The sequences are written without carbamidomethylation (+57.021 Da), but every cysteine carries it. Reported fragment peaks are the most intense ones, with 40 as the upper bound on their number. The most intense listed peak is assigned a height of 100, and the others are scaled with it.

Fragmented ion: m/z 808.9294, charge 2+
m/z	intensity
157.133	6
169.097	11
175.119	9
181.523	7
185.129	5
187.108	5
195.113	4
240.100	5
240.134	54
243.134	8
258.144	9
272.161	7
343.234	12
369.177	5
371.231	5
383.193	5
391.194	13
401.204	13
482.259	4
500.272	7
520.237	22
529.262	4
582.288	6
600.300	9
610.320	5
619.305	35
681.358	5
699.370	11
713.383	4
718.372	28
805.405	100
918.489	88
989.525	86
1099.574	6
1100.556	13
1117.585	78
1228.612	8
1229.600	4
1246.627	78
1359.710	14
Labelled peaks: 805.405: y7; 918.489: y8; 989.525: y9; 1117.585: y10; 1246.627: y11; 240.134: b3-H2O; 619.305: y5; 718.372: y6; 520.237: y4; 1359.710: y12; 391.194: y3; 401.204: internal SALE; 1100.556: y10-NH3; 343.234: a4; 169.097: b2-H2O; 699.370: b7; 258.144: b3; 175.119: y1; 243.134: internal LE; 1228.612: y11-H2O; 272.161: internal SAL; 500.272: b5; 157.133: internal AL-CO; 1099.574: y10-H2O; 371.231: b4; 681.358: b7-H2O; 610.320: b6-H2O; 187.108: b2; 185.129: internal AL; 1229.600: y11-NH3; 482.259: b5-H2O
Rank 1: VSALEQALSVVESER (confident)
Mods: none
Mass error: +1.6 ppm
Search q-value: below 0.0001
Source protein: Uncharacterized protein (KIW84_063855, A0A9D4WAY4)
Organism: Pisum sativum
Precursor neutral mass: 1615.844 Da
Stretches of unproven order: V1-S2, S13-E14

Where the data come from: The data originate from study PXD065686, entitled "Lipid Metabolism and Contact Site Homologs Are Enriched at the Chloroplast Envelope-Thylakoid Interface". Derived from Lathyrus oleraceus. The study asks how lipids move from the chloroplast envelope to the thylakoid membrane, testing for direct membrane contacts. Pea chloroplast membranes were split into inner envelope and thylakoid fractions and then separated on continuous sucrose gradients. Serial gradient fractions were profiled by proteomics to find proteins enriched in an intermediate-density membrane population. Pea chloroplasts were lysed, and membranes were separated on discontinuous then continuous sucrose gradients. Fractions were TCA-precipitated, gel-loaded and digested in-gel with trypsin. Peptides were run by nano-LC-MS/MS on a CSH C18 column with an Orbitrap Eclipse and searched with Mascot. The sample: material: chloroplast membrane fraction; extract: sucrose gradient membrane fraction, in-gel tryptic digest. The proteins were cleaved with trypsin. MS/MS acquired on Orbitrap Eclipse.